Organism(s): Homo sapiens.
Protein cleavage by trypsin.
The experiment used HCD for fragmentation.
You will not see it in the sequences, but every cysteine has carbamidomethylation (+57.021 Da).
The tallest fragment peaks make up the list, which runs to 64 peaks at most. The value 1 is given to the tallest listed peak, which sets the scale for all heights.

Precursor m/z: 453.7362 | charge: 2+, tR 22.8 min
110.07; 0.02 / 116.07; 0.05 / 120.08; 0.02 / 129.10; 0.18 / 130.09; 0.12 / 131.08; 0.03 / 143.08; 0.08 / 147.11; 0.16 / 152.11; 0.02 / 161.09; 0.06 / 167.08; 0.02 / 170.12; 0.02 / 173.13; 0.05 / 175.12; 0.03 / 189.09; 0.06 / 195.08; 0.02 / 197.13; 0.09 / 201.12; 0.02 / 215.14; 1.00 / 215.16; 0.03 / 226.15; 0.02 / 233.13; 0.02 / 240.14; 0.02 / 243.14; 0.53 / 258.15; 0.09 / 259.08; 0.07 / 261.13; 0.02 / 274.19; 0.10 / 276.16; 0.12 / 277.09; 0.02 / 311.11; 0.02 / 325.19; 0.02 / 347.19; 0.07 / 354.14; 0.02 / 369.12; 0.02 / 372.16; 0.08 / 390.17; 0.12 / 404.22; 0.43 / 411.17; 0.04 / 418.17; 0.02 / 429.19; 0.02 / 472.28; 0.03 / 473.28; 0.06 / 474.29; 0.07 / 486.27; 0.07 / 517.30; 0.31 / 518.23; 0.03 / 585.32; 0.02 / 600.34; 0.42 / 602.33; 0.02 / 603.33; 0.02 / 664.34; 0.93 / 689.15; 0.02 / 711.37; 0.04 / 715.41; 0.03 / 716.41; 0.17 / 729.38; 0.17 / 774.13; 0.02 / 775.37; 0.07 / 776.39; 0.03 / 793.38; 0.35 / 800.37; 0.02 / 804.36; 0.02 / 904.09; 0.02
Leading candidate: LEM(ox)LGAEK
How sure: very strong
Modifications: oxidation on M3
Molecular formula: C38H67N9O14S
Bond coverage: 7 of 7
Protein: Mediator of RNA polymerase II transcription subunit 20 (MED20, Q9H944)
Position in protein: 28-35
Taxon: Homo sapiens
Order taken from the database: none
Identified fragments:
mz,ion
147.11,y1
276.16,y2
347.19,y3
404.22,y4
517.30,y5
664.34,y6
793.38,y7
243.14,b2
390.17,b3
129.10,y1-18
130.09,y1-17
258.15,y2-18
600.34,y6-64
729.38,y7-64
775.37,y7-18
372.16,b3-18
215.14,a2
233.13,internal M(ox)L-28
259.08,internal EM(ox)-18
261.13,internal M(ox)L
277.09,internal EM(ox)